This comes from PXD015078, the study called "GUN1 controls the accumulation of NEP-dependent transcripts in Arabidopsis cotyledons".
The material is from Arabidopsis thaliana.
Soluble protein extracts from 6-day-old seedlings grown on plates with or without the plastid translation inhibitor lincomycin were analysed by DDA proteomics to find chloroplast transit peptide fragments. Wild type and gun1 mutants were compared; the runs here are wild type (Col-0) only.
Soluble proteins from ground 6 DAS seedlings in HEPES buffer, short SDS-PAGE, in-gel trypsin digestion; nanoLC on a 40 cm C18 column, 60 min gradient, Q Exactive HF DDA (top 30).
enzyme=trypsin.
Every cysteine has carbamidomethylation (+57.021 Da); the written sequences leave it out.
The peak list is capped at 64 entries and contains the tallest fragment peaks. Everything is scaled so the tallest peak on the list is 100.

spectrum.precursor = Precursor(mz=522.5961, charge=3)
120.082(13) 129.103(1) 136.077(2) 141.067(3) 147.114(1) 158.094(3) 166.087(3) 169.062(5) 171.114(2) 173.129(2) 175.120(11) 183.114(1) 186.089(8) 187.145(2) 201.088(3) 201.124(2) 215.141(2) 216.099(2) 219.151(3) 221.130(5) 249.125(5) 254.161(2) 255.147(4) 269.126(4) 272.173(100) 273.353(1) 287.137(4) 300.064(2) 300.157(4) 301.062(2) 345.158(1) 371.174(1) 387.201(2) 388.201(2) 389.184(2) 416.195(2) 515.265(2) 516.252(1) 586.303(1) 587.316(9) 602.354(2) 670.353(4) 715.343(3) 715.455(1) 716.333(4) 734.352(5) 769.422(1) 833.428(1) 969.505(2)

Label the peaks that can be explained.
175.120 is y1+ +R, 272.173 is y2+ +P, 387.201 is y3+ +D, 587.316 is y5+ +SL, 734.352 is y6+ +M(+15.99), 833.428 is y7+ +V, 186.089 is b2+ +AN, 287.137 is b3+ +T, 254.161 is y2-H2O+, 255.147 is y2-NH3+, 670.353 is y6-CH4SO+, 769.422 is y7-CH4SO+, 969.505 is y9-CH4SO+, 169.062 is b2-NH3+, 269.126 is b3-H2O+, 416.195 is b4-H2O+, 515.265 is b5-H2O+, 516.252 is b5-NH3+, 586.303 is b6-H2O+, 715.343 is b7-H2O+, 716.333 is b7-NH3+, 158.094 is a2+, 171.114 is VA internal, 173.129 is SL-CO internal, 183.114 is SL-H2O internal, 201.088 is AE internal, 201.124 is SL internal, 216.099 is NT internal, 221.130 is TF-CO internal, 249.125 is TF internal, 300.157 is VAE internal, 120.082 is imm(F)

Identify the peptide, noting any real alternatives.
1. ANTFVAEVM(+15.99)SLDPR: 0.99

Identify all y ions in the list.
y1, y2, y3, y5, y6 and y7.

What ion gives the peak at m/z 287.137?
m/z 287.137 is b3+: the first 3 residues (ANT), charge 1+.

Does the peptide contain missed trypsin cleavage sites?
No.

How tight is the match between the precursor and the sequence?
A theoretical m/z of 522.5925 puts the error at +7.0 ppm.